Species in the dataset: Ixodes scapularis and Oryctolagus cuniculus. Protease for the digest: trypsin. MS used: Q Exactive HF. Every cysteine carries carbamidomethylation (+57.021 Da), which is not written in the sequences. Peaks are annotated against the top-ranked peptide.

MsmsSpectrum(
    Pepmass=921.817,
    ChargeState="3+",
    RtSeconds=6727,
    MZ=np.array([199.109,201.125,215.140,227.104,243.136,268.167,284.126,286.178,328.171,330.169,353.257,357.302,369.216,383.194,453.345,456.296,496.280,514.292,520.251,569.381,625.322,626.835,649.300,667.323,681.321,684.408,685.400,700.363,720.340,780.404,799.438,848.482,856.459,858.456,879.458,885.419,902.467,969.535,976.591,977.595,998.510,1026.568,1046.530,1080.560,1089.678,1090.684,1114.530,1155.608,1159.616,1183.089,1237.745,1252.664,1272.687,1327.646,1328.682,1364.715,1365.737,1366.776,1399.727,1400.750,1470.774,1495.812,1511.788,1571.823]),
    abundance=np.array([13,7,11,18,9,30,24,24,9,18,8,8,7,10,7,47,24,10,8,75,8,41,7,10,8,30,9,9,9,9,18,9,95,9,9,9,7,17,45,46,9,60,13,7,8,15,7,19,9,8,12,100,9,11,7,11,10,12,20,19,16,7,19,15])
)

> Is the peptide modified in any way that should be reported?
Yes. Modification list: deamidation on N9.

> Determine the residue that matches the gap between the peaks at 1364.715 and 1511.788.
Between the peaks lies a gap of 147.073, matching phenylalanine (F), for which the residue mass is 147.068.

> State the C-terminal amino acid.
Arginine (R).

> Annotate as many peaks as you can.
456.30 = y4, 569.38 = y5, 684.41 = y6, 799.44 = y7, 856.46 = y8, 969.54 = y9, 1026.57 = y10, 1155.61 = y11, 1252.66 = y12, 626.84 = y12 2+, 1399.73 = y13, 700.36 = y13 2+, 1470.77 = y14, 1571.82 = y15, 1183.09 = y22 2+, 286.18 = b3, 514.29 = b5, 1364.72 = b13, 1511.79 = b14, 268.17 = b3-H2O, 496.28 = b5-H2O, 199.11 = int(PE-CO), 215.14 = int(TL), 227.10 = int(PE), 284.13 = int(PEG), 330.17 = int(TLD)

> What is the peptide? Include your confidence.
LATLDLAEN(+0.98)HLTAFPEGLGDDLPALR (confidence 90%)